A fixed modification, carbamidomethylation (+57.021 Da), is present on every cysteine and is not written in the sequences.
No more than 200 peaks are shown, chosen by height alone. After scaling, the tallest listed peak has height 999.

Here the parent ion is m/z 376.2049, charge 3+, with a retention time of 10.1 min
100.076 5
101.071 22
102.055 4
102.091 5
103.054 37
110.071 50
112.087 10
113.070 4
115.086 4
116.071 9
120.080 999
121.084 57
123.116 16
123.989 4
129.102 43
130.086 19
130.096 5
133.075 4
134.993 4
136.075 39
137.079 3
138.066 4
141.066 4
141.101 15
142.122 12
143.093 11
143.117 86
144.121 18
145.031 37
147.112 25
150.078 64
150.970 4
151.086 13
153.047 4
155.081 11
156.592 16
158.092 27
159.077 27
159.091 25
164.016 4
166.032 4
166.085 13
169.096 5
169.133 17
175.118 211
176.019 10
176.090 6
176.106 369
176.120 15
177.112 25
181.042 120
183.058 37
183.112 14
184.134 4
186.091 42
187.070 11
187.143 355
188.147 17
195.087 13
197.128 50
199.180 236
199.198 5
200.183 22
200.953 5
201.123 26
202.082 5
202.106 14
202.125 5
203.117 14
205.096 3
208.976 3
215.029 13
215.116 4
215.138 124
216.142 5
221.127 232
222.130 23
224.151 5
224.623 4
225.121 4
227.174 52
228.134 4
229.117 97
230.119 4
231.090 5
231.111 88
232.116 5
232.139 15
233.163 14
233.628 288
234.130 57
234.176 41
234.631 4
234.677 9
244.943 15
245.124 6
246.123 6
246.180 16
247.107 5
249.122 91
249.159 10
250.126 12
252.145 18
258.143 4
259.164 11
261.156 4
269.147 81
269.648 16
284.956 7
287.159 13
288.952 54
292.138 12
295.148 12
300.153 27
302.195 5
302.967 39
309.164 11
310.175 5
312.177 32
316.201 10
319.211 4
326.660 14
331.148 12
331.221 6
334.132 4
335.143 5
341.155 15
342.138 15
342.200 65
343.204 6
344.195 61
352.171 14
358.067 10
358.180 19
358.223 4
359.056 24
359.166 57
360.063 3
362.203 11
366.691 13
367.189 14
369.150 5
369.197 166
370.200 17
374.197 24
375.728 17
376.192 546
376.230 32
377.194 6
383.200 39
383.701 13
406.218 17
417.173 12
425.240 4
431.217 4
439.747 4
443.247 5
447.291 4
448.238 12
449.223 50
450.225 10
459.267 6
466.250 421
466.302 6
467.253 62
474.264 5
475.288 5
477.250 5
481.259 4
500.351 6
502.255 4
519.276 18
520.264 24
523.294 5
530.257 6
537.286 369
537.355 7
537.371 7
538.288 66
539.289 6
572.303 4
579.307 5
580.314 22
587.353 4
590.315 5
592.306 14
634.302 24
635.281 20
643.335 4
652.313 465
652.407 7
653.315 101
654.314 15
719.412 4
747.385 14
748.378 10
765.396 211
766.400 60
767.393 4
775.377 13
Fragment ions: 110.071 H immonium | 112.087 R-NH3 immonium | 120.080 F immonium | 121.084 F immonium iso1 | 141.101 internal AP-CO | 155.081 internal PG | 156.592 y2 2+ | 158.092 y1-NH3 | 159.077 internal DA-CO | 169.096 internal AP | 175.118 y1 | 187.070 internal DA | 187.143 internal TI-CO | 188.147 internal TI-CO iso1 | 195.087 internal GH | 197.128 internal TI-H2O | 199.180 internal II-CO | 200.183 internal II-CO iso1 | 201.123 internal ID-CO | 202.125 internal ID-CO iso1 | 215.138 internal TI | 216.142 internal TI iso1 | 221.127 a2 | 222.130 a2 iso1 | 227.174 internal II | 229.117 internal ID | 230.119 internal ID iso1 | 231.111 b2-H2O | 232.116 b2-H2O iso1 | 233.628 y4 2+ | 234.130 y4 2+ iso1 | 234.631 y4 2+ iso2 | 249.122 b2 | 250.126 b2 iso1 | 269.147 y5 2+ | 269.648 y5 2+ iso1 | 292.138 internal PGH | 295.148 y2-NH3 | 300.153 internal IDA | 312.177 y2 | 326.660 y6 2+ | 342.200 internal IID | 343.204 internal IID iso1 | 344.195 b3-H2O | 352.171 y3-NH3 | 362.203 b3 | 369.197 y3 | 370.200 y3 iso1 | 374.197 y7-H2O 2+ | 383.200 y7 2+ | 383.701 y7 2+ iso1 | 439.747 y8 2+ | 443.247 internal TIID | 448.238 y4-H2O | 449.223 y4-NH3 | 450.225 y4-NH3 iso1 | 466.250 y4 | 467.253 y4 iso1 | 475.288 b4 | 481.259 y9-H2O 2+ | 520.264 y5-NH3 | 537.286 y5 | 538.288 y5 iso1 | 539.289 y5 iso2 | 572.303 b5-H2O | 590.315 b5 | 634.302 y6-H2O | 635.281 y6-NH3 | 652.313 y6 | 653.315 y6 iso1 | 654.314 y6 iso2 | 747.385 y7-H2O | 765.396 y7 | 766.400 y7 iso1
Peptide: FTIIDAPGHR
Conf.: 0.99
Other candidates: none found
Formula: C51H79N15O14
Error: -0.2 ppm
Precursor neutral mass: 1125.593 Da
Peptide ends: one end was not made by the enzyme

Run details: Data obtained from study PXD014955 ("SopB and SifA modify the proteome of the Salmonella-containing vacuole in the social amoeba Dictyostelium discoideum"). The study's record names Dictyostelium discoideum and Salmonella enterica subsp. enterica serovar Typhimurium str. 14028S. Sample conditions: fraction: gel slice 5. The peptides come from proteins digested with trypsin. Fragmentation by HCD; spectra measured on Q Exactive.